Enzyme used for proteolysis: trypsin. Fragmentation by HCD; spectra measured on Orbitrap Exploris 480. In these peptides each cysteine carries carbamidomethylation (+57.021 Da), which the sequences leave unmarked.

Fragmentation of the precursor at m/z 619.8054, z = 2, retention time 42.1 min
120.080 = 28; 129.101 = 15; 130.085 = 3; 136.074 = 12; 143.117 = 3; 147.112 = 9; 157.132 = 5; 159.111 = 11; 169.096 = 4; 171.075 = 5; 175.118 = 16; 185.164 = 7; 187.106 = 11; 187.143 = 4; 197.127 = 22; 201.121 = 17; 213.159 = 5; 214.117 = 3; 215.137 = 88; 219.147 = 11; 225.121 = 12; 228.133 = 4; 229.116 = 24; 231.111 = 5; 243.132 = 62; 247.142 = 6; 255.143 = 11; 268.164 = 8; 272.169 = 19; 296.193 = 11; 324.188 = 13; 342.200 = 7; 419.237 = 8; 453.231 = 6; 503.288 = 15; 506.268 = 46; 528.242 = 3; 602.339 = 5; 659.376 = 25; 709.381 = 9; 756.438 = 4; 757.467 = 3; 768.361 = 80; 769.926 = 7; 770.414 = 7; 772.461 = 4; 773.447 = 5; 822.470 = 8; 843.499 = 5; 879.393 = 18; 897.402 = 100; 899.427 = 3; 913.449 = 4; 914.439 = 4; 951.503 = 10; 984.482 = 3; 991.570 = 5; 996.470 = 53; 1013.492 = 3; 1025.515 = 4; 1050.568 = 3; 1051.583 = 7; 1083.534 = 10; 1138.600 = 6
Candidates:
1. ELVEFDSFPR, near certain, 99%
Molecular formula: C57H83N13O18; Mass error: -1.3 ppm; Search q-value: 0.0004; Order not shown by the fragments: E1-L2, F5-D6
Annotated peaks: 175.118 y1; 272.169 y2; 419.237 y3; 506.268 y4; 768.361 y6; 897.402 y7; 996.470 y8; 243.132 b2; 342.200 b3; 255.143 y2-NH3; 879.393 y7-H2O; 225.121 b2-H2O; 324.188 b3-H2O; 453.231 b4-H2O; 215.137 a2; 185.164 LV-CO internal; 201.121 VE-CO internal; 213.159 LV internal; 229.116 VE internal; 120.080 imm(F)
Further peaks fit a co-eluting peptide: VSVELTNSLFK, 2+, precursor 618.84. Ions: 147.112 y1; 187.106 b2; 709.381 y6; 822.470 y7; 951.503 y8; 1050.568 y9